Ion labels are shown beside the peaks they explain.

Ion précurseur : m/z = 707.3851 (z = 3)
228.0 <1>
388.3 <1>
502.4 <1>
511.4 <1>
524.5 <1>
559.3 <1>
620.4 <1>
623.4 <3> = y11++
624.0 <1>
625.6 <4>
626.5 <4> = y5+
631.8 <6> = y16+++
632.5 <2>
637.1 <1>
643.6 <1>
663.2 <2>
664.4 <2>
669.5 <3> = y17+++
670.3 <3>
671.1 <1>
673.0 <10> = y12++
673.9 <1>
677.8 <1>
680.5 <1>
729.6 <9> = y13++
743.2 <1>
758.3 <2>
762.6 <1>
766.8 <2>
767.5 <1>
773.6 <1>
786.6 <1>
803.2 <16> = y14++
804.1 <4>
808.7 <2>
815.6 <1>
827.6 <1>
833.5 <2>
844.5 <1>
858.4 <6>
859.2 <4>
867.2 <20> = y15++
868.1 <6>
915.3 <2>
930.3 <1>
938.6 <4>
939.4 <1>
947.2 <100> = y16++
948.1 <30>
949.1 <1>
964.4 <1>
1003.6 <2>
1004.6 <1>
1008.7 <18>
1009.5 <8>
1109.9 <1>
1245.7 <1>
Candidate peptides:
#1 NIC[Carbamidomethyl]QFLVEIGLAK[Label:13C(6)15N(2)]DDQLK[Label:13C(6)15N(2)] | almost certain
Error: +0.8 ppm
Bonds covered: 8 of 17
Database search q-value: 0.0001
Source protein: Eukaryotic translation initiation factor 1 (EIF1, P41567)
Protein positions: 92-109
Order not fixed by the main ion series: E8-K13, D14-K18

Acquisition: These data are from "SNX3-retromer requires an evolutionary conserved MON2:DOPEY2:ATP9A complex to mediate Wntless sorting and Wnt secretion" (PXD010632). Biological source: Homo sapiens. Sample conditions: strain: RPE-1; material: cell lysate; extract: GFP nanotrap immunoprecipitation; silac channels: GFP (light), GFP-SNX3 (medium), GFP-SNX12 (heavy). Digestion enzyme: trypsin. The fragmentation method was CID, and the measurements were made on LTQ Orbitrap Velos. Fragment tolerance: 0.5 m/z.